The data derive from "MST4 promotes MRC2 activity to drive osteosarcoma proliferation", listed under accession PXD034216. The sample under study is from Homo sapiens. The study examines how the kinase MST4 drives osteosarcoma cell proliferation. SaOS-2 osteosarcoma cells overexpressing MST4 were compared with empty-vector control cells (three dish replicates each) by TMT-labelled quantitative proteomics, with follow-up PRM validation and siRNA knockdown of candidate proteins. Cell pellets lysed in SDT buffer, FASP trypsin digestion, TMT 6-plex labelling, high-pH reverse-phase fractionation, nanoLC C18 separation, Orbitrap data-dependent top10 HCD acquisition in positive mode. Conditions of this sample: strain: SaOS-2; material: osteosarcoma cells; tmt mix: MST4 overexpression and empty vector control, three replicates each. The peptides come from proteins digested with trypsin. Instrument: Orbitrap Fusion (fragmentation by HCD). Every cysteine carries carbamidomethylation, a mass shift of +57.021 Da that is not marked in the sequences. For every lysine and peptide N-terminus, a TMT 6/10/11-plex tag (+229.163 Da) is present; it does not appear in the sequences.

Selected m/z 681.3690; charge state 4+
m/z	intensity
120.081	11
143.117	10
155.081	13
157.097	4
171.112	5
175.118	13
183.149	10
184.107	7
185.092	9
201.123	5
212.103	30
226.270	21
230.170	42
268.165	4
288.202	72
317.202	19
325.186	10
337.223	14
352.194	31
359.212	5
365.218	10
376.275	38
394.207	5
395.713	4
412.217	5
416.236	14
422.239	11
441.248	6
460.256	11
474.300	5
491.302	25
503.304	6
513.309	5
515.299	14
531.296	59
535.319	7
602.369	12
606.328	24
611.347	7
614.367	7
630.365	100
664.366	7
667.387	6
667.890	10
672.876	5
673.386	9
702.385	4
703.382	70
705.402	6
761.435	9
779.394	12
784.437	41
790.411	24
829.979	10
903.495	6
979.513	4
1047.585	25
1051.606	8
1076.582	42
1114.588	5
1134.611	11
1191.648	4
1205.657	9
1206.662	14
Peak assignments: 376.275 is y(1); 491.302 is y(2); 606.328 is y(3); 703.382 is y(4); 352.194 is y(4) 2+; 790.411 is y(5); 395.713 is y(5) 2+; 903.495 is y(6); 1114.588 is y(8); 359.212 is b(1); 460.256 is b(2); 531.296 is b(3); 630.365 is b(4); 784.437 is b(6); 1051.606 is b(9); 503.304 is a(3); 602.369 is a(4); 143.117 is int AV-CO; 155.081 is int PG; 157.097 is int SP-CO; 171.112 is int AV; 184.107 is int PN-CO; 185.092 is int SP; 201.123 is int IS; 212.103 is int PN; 268.165 is int AVP; 325.186 is int PNL; 365.218 is int PGPL; 412.217 is int ISPN; 422.239 is int PGPLG; 535.319 is int PGPLGI; 230.170 is tag ion
Putative peptide: ETAVPGPLGIEDISPNLSPDDK
Estimated probability: 0.99
Other candidates: n/a
Modified residues: only the fixed ones
Monoisotopic mass: 2721.4478 Da
Explained intensity: 61%
Backbone bonds with an ion: 13 of 21
Protein: TP53-binding protein 1 (TP53BP1, Q12888)
Residues: 1413-1434
Species: Homo sapiens
Neutral mass: 2721.447 Da
Stretches of unproven order: P5-G6, P7-G9, I10-S14, P15-N16